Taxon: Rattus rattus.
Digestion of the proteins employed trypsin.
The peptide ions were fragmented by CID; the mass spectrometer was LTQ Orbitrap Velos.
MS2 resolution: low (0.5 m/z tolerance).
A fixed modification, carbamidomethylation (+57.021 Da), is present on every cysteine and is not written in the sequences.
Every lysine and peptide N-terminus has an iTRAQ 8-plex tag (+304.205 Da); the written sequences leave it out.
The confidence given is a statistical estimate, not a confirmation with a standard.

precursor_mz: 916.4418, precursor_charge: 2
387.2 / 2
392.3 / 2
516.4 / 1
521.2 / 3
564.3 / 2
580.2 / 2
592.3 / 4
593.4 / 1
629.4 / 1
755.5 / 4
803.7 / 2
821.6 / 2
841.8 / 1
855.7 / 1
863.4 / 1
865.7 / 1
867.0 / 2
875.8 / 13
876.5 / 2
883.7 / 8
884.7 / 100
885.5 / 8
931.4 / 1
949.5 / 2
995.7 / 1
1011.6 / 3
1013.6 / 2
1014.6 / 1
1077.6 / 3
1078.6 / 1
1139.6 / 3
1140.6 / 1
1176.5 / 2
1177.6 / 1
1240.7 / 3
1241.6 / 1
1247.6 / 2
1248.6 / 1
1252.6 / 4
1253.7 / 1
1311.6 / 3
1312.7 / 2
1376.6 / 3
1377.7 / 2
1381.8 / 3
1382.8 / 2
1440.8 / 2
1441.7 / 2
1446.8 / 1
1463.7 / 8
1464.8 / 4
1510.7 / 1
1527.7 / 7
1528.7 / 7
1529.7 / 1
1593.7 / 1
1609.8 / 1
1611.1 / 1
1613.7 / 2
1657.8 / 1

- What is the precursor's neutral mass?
  The value is 1830.869 Da, the product of (m/z − 1.00728) and 2.

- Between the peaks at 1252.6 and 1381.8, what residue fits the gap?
  The residue matching the gap of 129.2 is glutamate (E), residue mass 129.0.

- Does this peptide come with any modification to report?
  Yes. Modification list: oxidation on M10.

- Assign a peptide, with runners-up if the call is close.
  SEAYQQQIEM[+15.9949]ER (0.99)

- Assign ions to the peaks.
  392.3 b1, 521.2 b2, 580.2 y4, 592.3 b3, 593.4 b3 isotope, 755.5 b4, 821.6 y6, 883.7 b5, 1011.6 b6, 1077.6 y8, 1078.6 y8 isotope, 1139.6 b7, 1140.6 b7 isotope, 1240.7 y9, 1241.6 y9 isotope, 1252.6 b8, 1253.7 b8 isotope, 1311.6 y10, 1312.7 y10 isotope, 1381.8 b9, 1382.8 b9 isotope, 1440.8 y11, 1528.7 b10, 1529.7 b10 isotope

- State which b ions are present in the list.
  b1, b2, b3, b4, b5, b6, b7, b8, b9 and b10.

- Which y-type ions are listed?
  y4, y6, y8, y9, y10 and y11.